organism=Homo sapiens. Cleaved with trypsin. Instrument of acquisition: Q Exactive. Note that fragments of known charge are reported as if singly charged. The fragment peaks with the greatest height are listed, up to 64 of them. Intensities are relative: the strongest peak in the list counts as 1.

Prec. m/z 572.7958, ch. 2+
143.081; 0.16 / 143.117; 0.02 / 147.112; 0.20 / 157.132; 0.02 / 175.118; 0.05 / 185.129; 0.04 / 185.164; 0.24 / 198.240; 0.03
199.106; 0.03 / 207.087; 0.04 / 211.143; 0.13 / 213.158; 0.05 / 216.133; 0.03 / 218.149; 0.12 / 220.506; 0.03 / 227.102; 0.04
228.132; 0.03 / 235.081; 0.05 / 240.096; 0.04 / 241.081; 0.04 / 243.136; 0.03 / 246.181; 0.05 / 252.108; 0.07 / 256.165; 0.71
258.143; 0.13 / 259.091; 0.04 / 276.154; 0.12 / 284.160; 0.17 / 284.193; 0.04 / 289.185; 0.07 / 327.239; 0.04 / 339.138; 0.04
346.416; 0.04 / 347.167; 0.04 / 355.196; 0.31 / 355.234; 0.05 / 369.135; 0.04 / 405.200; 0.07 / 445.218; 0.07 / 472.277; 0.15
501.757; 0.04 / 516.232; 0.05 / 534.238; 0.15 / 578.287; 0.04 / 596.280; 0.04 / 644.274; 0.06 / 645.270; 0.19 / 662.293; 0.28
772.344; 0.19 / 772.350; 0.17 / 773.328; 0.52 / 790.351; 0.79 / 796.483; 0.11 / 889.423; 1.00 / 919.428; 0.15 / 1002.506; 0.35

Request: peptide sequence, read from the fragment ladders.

The precursor has m/z 572.7958 and charge 2+, which gives a neutral mass of 1143.577 Da.

Here is the y series, read from the C-terminus and starting from water plus a proton (19.018):
y1 147.112: +128.094 = K
y2 276.154: +129.042 = E
y3 405.200: +129.046 = E
y4 534.238: +129.038 = E
y5 662.293: +128.055 = Q
y6 790.351: +128.058 = Q
y7 889.423: +99.072 = V
y8 1002.506: +113.083 = L/I
Delta (MH+ - last y): 142.08 = a gap consistent with A + A

Here is the b series, read from the N-terminus and starting from a proton (1.007):
b2 143.081: +142.074 = a gap consistent with A + A
b3 256.165: +113.084 = L/I
b4 355.234: +99.069 = V

Result: <gap 142.074>LVQQEEEK, incomplete where a mass is shown. Leu and Ile weigh the same, so both are written L.

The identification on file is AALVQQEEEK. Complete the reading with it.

- AA: calculated 142.074, observed 142.074
Calculated mass 1143.577 Da; observed 1143.577 Da.

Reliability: near certain, 99%
Labelled peaks: b2 at 143.08 | y1 at 147.11 | int. AL-CO at 157.13 | int. AL at 185.13 | int. LV-CO at 185.16 | int. LV at 213.16 | int. VQ at 228.13 | int. EE-H2O at 241.08 | b3 at 256.17 | y2-H2O at 258.14 | int. EE at 259.09 | y2 at 276.15 | int. ALV at 284.19 | a4 at 327.24 | b4 at 355.23 | y3 at 405.20 | y7++ at 445.22 | y8++ at 501.76 | y4-H2O at 516.23 | y4 at 534.24 | y5-NH3 at 645.27 | y5 at 662.29 | y6-H2O at 772.35 | y6-NH3 at 773.33 | y6 at 790.35 | y7 at 889.42 | y8 at 1002.51